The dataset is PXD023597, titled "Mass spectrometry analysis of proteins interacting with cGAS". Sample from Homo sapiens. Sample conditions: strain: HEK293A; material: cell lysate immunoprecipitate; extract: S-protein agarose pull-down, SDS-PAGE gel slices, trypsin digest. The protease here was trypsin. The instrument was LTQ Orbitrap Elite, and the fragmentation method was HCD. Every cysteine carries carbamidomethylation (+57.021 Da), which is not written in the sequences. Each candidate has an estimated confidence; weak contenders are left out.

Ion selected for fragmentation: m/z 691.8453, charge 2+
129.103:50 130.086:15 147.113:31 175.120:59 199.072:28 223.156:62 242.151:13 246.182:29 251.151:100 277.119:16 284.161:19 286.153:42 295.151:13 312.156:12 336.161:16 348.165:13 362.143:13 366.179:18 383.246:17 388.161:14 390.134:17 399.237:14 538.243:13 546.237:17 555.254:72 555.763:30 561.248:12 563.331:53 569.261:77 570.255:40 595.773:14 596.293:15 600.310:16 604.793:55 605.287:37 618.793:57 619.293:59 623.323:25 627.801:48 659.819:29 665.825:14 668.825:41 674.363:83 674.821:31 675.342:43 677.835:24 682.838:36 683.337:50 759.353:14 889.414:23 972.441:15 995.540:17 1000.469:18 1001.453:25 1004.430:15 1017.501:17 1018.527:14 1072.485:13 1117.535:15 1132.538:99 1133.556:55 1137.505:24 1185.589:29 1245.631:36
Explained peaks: 147.113 -> y1+ +K | 246.182 -> y2+ +V | 383.246 -> y3+ +H | 995.540 -> y8+ | 1132.538 -> y9+ +D[+21.9819] | 1245.631 -> y10+ +L | 623.323 -> y10++ | 251.151 -> b2+ +HL | 388.161 -> b3+ +D[+21.9819] | 1000.469 -> b8+ | 1137.505 -> b9+ +H | 569.261 -> b9++ | 618.793 -> b10++ +V | 129.103 -> y1-H2O+ | 130.086 -> y1-NH3+ | 223.156 -> a2+ | 682.838 -> parent-H2O++ | 683.337 -> parent-NH3++ | 619.293 -> b10++ isotope
Interpretation: HLDKFSSYHVK + a sodium ion in place of a proton (+21.982 Da) (site open) (confidence 90%)
Species: Homo sapiens
Measured neutral mass: 1381.676 Da